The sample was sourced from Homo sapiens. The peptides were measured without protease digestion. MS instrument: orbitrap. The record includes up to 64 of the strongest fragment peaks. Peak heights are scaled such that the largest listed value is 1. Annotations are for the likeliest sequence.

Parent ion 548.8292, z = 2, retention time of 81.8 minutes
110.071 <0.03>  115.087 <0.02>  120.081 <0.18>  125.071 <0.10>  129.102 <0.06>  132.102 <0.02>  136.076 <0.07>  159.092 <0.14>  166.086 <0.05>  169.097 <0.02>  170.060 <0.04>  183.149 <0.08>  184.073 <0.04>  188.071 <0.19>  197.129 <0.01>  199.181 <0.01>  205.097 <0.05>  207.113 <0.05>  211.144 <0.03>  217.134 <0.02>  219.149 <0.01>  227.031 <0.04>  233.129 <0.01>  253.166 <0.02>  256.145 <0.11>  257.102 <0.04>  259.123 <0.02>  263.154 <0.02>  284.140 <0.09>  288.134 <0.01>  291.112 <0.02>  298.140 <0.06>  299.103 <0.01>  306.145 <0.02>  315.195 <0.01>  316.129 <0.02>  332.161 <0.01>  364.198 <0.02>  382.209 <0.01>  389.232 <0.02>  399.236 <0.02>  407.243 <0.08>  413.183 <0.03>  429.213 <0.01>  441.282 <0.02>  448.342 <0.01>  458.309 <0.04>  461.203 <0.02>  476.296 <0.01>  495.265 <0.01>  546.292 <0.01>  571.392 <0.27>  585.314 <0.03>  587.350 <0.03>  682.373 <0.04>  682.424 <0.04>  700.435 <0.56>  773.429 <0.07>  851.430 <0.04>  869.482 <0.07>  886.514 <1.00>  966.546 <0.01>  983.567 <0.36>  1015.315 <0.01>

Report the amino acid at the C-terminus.
Leucine or isoleucine, L/I.

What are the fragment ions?
ion	m/z
y_1	132.102
y_4	458.309
y_5	571.392
y_6	700.435
y_7	886.514
y_8	983.567
b_2	211.144
y_4-NH3	441.282
y_6-H2O	682.424
y_7-NH3	869.482
y_8-NH3	966.546
a_2	183.149
internal PW-CO	256.145
internal PW	284.140
internal WE-CO	288.134
internal WE	316.129
internal ELR	399.236
internal PWE	413.183
internal WEL	429.213
internal WELR	585.314
imm. W	159.092

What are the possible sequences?
LPWELRLGL (99%)

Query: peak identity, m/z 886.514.
m/z 886.514 is due to y_7, that is, the last 7 residues (WELRLGL), charge 1+.

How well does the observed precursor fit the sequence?
Calculated m/z: 548.8293; error: -0.2 ppm.

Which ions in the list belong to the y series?
y1, y4, y5, y6, y7 and y8.